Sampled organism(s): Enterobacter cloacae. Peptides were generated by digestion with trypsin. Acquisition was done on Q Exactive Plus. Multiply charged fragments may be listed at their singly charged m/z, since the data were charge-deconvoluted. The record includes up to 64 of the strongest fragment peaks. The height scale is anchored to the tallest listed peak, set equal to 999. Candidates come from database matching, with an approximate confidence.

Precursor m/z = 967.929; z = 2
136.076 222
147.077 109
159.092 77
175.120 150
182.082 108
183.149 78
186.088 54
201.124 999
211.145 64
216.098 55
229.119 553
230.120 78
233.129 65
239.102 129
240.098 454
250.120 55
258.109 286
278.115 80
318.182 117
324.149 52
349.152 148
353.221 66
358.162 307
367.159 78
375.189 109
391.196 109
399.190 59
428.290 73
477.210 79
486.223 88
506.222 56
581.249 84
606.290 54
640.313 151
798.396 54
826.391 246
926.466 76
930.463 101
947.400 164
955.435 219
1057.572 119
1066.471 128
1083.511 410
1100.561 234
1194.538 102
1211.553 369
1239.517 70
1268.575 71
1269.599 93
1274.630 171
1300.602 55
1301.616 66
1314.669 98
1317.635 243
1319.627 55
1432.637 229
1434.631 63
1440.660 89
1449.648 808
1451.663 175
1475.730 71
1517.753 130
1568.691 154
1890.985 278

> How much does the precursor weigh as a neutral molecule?
1933.843 Da, from (m/z − 1.00728) × 2.

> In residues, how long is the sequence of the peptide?
15 residues in total.

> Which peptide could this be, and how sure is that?
DIEQPLYEHWEQQGY - 0.99

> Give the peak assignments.
136.076	Y immonium
159.092	W immonium
182.082	y1
201.124	a2
229.119	b2
230.120	b2 iso1
239.102	y2
349.152	y3-H2O
358.162	b3
367.159	y3
477.210	y4-H2O
486.223	b4
581.249	internal HWEQ
640.313	internal PLYEH
826.391	internal PLYEHW
947.400	y7
1239.517	y9
1432.637	y11-NH3
1440.660	b11
1449.648	y11
1568.691	b12

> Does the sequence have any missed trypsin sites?
No, none.

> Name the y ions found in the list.
y1, y2, y3, y7, y9 and y11.